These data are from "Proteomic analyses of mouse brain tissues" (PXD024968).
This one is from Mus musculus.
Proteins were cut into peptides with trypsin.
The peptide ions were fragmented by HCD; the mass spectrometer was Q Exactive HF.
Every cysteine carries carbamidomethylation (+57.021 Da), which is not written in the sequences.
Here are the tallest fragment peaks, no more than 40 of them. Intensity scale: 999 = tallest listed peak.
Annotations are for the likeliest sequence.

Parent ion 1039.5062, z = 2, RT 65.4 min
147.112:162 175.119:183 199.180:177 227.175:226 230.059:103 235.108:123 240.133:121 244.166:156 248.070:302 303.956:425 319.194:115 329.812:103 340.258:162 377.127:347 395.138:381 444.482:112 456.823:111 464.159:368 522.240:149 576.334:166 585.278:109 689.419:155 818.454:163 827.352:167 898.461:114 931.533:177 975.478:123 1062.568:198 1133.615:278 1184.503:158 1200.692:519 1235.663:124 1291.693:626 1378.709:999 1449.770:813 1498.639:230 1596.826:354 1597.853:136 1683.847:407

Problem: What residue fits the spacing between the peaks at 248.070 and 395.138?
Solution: The gap equals 147.068 and corresponds to phenylalanine (F), which has a residue mass of 147.068.

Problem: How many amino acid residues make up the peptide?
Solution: 19 residues in total.

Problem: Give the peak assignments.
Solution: 147.11 [y1 +K], 319.19 [y3 +TA], 576.33 [y5 +KE], 689.42 [y6 +L], 818.45 [y7 +E], 931.53 [y8 +L], 1062.57 [y9 +M], 1133.62 [y10 +A], 1291.69 [y12 +GT], 1378.71 [y13 +S], 1449.77 [y14 +A], 1596.83 [y15 +F], 1683.85 [y16 +S], 248.07 [b2 +CS], 395.14 [b3 +F], 230.06 [b2-H2O], 377.13 [b3-H2O], 464.16 [b4-H2O], 235.11 [internal-SF]

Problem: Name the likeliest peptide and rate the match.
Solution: CSFSFASGTAMLELKETAK - 0.90

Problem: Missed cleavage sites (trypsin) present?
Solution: 1, located after K15.

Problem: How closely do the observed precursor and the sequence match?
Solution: theoretical_mz=1039.5003; error=+5.7 ppm.